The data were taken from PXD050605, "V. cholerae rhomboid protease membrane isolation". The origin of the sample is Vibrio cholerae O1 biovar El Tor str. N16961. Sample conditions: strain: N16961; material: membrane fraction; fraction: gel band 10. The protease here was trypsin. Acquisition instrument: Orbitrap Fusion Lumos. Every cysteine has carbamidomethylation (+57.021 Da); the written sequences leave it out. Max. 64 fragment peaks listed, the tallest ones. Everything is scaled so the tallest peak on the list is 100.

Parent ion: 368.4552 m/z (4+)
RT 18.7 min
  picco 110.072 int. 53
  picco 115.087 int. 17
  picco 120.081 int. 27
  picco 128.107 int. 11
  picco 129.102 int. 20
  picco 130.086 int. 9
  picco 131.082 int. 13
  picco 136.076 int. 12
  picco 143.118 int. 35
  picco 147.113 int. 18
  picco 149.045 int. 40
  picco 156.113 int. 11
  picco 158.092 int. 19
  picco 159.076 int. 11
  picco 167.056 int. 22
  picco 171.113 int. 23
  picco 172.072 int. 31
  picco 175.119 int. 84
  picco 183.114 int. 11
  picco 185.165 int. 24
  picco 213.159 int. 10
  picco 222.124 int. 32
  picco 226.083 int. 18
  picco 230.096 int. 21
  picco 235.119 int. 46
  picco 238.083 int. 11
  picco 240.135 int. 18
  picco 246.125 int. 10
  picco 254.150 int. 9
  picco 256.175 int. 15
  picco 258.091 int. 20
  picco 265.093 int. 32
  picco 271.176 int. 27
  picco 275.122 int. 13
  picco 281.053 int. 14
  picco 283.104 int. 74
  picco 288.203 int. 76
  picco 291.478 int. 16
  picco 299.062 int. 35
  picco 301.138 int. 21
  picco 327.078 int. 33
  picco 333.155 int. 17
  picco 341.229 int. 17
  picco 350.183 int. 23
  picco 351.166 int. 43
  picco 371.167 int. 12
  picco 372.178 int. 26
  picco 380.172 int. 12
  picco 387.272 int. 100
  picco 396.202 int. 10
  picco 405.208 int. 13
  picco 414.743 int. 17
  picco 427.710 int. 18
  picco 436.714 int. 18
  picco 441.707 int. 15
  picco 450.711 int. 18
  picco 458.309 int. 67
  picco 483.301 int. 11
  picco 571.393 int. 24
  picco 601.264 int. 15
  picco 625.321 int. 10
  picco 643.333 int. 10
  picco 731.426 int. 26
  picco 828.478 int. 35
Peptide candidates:
* LGTPHHPCLAVLR | 99%
Bond coverage: 8 of 12 | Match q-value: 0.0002 | From protein: HD-GYP domain-containing protein (VC_2340, Q9KPM7) | Protein positions: 270-282 | Order taken from the database: L1-G2, T3-H6
Explained peaks:
110.072,imm(H)
131.082,internal-GT-CO
143.118,a2
158.092,y1-NH3
159.076,internal-GT
171.113,b2
175.119,y1
185.165,internal-VL-CO
213.159,internal-VL
230.096,internal-PC-CO
235.119,internal-PH
254.150,b3-H2O
258.091,internal-PC
271.176,y2-NH3
288.203,y2
372.178,internal-PHH
387.272,y3
414.743,y7 2+
441.707,b8-H2O 2+
450.711,b8 2+
458.309,y4
571.393,y5
625.321,b6-H2O
643.333,b6
731.426,y6
828.478,y7